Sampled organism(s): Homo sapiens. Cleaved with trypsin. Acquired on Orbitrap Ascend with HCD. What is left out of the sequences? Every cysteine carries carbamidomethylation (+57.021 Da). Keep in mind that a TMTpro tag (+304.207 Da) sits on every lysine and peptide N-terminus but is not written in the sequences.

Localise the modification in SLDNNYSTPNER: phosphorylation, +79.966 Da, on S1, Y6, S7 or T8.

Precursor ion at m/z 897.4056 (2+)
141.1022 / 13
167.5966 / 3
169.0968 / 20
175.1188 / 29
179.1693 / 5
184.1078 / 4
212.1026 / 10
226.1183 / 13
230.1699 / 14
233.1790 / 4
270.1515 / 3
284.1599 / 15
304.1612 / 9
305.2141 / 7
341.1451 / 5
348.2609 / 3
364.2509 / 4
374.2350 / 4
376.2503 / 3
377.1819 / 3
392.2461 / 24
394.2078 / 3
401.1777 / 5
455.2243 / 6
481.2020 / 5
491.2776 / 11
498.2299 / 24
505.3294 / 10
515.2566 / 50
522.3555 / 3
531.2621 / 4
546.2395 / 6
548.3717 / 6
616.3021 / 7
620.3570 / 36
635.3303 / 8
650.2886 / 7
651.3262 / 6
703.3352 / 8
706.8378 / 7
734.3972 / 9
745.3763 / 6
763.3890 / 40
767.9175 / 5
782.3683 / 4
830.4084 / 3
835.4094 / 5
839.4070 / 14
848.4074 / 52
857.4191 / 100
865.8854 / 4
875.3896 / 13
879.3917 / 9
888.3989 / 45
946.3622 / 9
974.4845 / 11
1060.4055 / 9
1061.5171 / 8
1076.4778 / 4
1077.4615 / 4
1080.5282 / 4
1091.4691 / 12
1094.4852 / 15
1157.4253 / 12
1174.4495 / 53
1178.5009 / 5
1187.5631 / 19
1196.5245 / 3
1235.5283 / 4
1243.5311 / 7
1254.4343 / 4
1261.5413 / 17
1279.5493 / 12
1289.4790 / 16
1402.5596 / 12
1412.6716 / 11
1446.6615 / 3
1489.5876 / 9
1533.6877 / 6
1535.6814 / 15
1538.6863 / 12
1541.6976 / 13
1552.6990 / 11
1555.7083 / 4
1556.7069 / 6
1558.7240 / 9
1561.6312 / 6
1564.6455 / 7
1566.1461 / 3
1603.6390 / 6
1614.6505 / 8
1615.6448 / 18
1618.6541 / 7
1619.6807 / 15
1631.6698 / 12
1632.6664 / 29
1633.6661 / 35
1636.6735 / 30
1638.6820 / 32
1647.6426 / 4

With the modification at Y6, the peptide reads SLDNNY(ph)STPNER. Ion(s) y6 at 703.3352 and b6 at 1091.4691: match for Y6, no match for S7. Y6 fits y5 at 616.3021, y6 at 703.3352 and b6 at 1091.4691; the alternative, T8, fails to. Take b1 at 392.2461, b3 at 620.3570 and y9 at 1174.4495: this evidence fits Y6 and not S1.

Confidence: confident
Interpreted peaks:
mz,ion
175.1188,y1
304.1612,y2
305.2141,tag ion
341.1451,int PNE
364.2509,a1
392.2461,b1
401.1777,y3-NH3
498.2299,y4-NH3
505.3294,b2
515.2566,y4
616.3021,y5
620.3570,b3
703.3352,y6
734.3972,b4
848.4074,parent-H3PO4 2+
888.3989,parent-H2O 2+
946.3622,y7
1060.4055,y8
1091.4691,b6
1157.4253,y9-NH3
1174.4495,y9
1178.5009,b7
1261.5413,b8-H2O
1279.5493,b8
1289.4790,y10
1402.5596,y11
1619.6807,b11